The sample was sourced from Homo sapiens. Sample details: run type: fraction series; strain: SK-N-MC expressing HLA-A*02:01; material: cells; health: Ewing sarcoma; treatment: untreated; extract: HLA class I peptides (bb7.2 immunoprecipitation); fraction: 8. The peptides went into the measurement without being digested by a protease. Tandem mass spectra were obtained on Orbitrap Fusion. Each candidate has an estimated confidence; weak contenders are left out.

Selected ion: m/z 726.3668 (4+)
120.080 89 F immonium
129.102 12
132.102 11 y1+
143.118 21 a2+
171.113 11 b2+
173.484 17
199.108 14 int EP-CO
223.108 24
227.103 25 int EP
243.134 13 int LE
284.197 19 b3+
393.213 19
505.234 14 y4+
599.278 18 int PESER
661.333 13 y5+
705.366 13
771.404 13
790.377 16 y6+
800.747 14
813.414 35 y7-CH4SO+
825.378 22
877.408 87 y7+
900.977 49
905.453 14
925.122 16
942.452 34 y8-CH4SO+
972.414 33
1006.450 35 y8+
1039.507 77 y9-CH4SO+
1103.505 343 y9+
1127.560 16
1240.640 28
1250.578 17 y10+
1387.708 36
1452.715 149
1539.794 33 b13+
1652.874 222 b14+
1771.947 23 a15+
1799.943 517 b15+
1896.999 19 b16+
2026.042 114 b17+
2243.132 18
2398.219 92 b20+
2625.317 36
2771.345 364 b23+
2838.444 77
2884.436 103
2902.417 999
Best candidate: GLLEPKKEKEEEELFPESERPEM(+15.99)L (prob. 90%)
Modified residues: oxidation on M23
Formula: C127H204N30O45S
Calculated monoisotopic mass: 2901.4318 Da
Share of listed intensity explained: 57%
Source protein: Poly(U)-binding-splicing factor PUF60 (PUF60, Q9UHX1)
Observed mass: 2901.438 Da